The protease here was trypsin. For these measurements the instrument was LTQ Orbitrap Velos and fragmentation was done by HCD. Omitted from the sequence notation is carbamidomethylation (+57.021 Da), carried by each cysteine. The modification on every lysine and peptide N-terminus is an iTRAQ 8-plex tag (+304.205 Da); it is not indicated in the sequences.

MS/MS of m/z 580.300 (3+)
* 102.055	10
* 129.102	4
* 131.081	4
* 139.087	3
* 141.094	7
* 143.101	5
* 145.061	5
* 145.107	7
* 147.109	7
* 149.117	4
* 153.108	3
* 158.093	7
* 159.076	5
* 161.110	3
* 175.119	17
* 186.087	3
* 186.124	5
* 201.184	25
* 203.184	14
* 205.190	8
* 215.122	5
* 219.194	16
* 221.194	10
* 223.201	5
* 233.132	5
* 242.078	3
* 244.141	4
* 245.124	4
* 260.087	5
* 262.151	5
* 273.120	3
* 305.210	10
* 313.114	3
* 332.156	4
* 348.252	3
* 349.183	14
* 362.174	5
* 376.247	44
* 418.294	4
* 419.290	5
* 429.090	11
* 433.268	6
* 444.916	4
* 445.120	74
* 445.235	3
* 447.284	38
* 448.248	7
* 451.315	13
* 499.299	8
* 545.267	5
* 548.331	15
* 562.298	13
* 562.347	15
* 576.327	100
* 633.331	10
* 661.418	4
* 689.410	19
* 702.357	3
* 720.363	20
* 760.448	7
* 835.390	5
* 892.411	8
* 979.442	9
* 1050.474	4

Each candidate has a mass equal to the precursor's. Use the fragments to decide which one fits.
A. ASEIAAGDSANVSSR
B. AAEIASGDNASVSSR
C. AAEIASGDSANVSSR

Best fit: C
Count of matched b and y ions: 10 for A, 14 for B and 16 for C.

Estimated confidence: 0.99
Labelled peaks: 102.055 = Imm-E, 131.081 = int AS-CO, 145.061 = int SG, 158.093 = y1-NH3, 159.076 = int AS, 175.119 = y1, 186.087 = int AN, 242.078 = int SGD-H2O, 244.141 = y2-H2O, 245.124 = y2-NH3, 260.087 = int SGD, 262.151 = y2, 273.120 = int SAN, 305.210 = cleaved tag, 332.156 = y3-NH3, 348.252 = a1, 349.183 = y3, 376.247 = b1, 419.290 = a2, 447.284 = b2, 448.248 = y4, 545.267 = y5-NH3, 548.331 = a3, 562.298 = y5, 576.327 = b3, 633.331 = y6, 661.418 = a4, 689.410 = b4, 702.357 = y7-H2O, 720.363 = y7, 760.448 = b5, 835.390 = y8, 892.411 = y9, 979.442 = y10, 1050.474 = y11